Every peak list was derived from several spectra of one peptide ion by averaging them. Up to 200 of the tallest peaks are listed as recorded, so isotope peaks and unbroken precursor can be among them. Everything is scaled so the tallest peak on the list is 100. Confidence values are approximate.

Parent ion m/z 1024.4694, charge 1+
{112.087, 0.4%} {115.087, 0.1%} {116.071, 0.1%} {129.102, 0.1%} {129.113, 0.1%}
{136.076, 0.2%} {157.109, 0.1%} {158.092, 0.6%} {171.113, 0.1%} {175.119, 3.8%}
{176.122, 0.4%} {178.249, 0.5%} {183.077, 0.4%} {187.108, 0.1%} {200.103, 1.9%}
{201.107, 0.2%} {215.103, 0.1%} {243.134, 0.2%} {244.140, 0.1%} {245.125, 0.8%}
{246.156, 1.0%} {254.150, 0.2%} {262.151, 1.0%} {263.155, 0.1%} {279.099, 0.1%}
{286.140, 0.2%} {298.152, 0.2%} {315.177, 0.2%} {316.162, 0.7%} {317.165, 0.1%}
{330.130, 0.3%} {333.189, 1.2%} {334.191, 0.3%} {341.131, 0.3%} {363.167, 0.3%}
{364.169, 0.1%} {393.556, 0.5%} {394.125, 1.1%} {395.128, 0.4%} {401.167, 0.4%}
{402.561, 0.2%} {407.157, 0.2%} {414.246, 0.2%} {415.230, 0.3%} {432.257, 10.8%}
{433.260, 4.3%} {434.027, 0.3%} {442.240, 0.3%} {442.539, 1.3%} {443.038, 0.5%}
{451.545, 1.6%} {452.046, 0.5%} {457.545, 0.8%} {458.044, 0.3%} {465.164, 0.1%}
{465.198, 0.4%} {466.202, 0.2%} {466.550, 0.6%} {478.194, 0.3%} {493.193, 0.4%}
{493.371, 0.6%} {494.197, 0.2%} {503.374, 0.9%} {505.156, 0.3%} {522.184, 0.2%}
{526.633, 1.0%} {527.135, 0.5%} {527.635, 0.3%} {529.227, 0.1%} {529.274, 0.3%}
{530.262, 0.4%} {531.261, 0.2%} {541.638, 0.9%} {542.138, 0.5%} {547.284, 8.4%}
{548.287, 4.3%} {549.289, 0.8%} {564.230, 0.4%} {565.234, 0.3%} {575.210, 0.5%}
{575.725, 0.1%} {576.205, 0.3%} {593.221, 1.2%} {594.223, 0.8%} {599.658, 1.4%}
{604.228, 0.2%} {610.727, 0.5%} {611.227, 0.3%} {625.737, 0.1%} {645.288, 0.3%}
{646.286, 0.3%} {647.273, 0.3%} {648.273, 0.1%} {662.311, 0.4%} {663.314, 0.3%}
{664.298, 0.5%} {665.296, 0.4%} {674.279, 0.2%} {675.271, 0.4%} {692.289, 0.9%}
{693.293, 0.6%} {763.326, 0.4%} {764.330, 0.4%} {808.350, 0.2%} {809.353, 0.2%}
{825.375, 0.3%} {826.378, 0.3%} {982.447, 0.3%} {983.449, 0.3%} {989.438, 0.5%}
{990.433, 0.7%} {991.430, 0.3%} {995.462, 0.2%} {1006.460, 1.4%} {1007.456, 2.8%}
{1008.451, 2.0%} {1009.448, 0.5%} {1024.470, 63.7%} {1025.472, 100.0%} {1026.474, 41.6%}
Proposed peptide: AQYDDVASR
Est. probability: 99%
Competing matches: none in contention
Formula: C42H65N13O17
Calculated monoisotopic mass: 1023.4621 Da
Protein's organism: Homo sapiens
Order not fixed by the main ion series: A1-Q2
What each peak is:
m/z 112.09: R-NH3 immonium
m/z 129.11: R immonium
m/z 136.08: Y immonium
m/z 157.11: y1-H2O
m/z 171.11: VA internal
m/z 175.12: y1
m/z 176.12: y1 isotope
m/z 187.11: DV-CO internal
m/z 200.10: b2
m/z 201.11: b2 isotope
m/z 215.10: DV internal
m/z 244.14: y2-H2O
m/z 262.15: y2
m/z 263.16: y2 isotope
m/z 279.10: YD internal
m/z 286.14: DVA internal
m/z 315.18: y3-H2O
m/z 330.13: DDV internal
m/z 333.19: y3
m/z 334.19: y3 isotope
m/z 363.17: b3
m/z 364.17: b3 isotope
m/z 394.13: YDD internal
m/z 395.13: YDD internal isotope
m/z 401.17: DDVA internal
m/z 407.16: QYD internal
m/z 414.25: y4-H2O
m/z 415.23: y4-NH3
m/z 432.26: y4
m/z 433.26: y4 isotope
m/z 478.19: b4
m/z 493.19: YDDV internal
m/z 494.20: YDDV internal isotope
m/z 522.18: QYDD internal
m/z 529.27: y5-H2O
m/z 530.26: y5-NH3
m/z 531.26: y5-NH3 isotope
m/z 547.28: y5
m/z 548.29: y5 isotope
m/z 549.29: y5 2nd isotope
m/z 565.23: a5
m/z 575.21: b5-H2O
m/z 576.21: b5-H2O isotope
m/z 593.22: b5
m/z 594.22: b5 isotope
m/z 645.29: y6-NH3
m/z 662.31: y6
m/z 663.31: y6 isotope
m/z 664.30: a6
m/z 674.28: b6-H2O
m/z 692.29: b6
m/z 693.29: b6 isotope
m/z 763.33: b7
m/z 764.33: b7 isotope
m/z 808.35: y7-NH3
m/z 809.35: y7-NH3 isotope
m/z 825.38: y7
m/z 826.38: y7 isotope
m/z 1006.46: prec-H2O
m/z 1024.47: prec

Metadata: The sample analysed here came from Homo sapiens. Fragmentation method: HCD.